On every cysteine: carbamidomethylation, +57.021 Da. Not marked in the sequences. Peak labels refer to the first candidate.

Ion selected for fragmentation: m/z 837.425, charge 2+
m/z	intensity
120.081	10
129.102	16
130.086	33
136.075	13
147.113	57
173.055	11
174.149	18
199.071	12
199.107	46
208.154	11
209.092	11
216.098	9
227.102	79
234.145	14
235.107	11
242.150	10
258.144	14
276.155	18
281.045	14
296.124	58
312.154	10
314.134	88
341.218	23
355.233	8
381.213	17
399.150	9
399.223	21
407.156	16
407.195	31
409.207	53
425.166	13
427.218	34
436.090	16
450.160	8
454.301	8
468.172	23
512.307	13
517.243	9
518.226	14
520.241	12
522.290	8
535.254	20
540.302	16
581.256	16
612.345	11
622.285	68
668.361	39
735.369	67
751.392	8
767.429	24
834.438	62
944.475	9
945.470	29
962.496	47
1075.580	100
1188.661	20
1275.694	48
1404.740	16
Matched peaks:
  147.113 y1 +K
  276.155 y2 +E
  407.195 y3 +M
  535.254 y4 +Q
  622.285 y5 +S
  735.369 y6 +L
  834.438 y7 +V
  962.496 y8 +Q
  1075.580 y9 +L
  1188.661 y10 +I
  1275.694 y11 +S
  1404.740 y12 +E
  751.392 y13²⁺ +P
  173.055 b1 +[Carbamyl]-E
  399.150 b3 +PE
  129.102 y1-H2O
  130.086 y1-NH3
  258.144 y2-H2O
  517.243 y4-H2O
  518.226 y4-NH3
  409.207 y7-NH3²⁺
  945.470 y8-NH3
  468.172 b4-H2O
  581.256 b5-H2O
  199.107 int(PE-CO)
  209.092 int(PE-H2O)
  216.098 int(SQ)
  227.102 int(PE)
  242.150 int(LQ)
  296.124 int(PES-H2O)
  314.134 int(PES)
  341.218 int(LQV)
  355.233 int(ILQ)
  427.218 int(PESI)
  454.301 int(ILQV)
  540.302 int(PESIL)
  668.361 int(PESILQ)
Suggested sequence: [Carbamyl]-EPESILQVLSQMEK (firm)
Source protein: Aspartate aminotransferase, cytoplasmic (GOT1, P17174)
Residues: 277-290
Taxon: Homo sapiens
Order not fixed by the main ion series: none

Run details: The analysed material came from Homo sapiens. Sample conditions: clinical group: histologically normal; time: adult; material: spinal cord; extract: basic reversed-phase peptide fractionation; method: basic reversed-phase fractionation, LTQ Orbitrap Elite; fraction: 19. The digesting enzyme was trypsin. The experiment used HCD for fragmentation.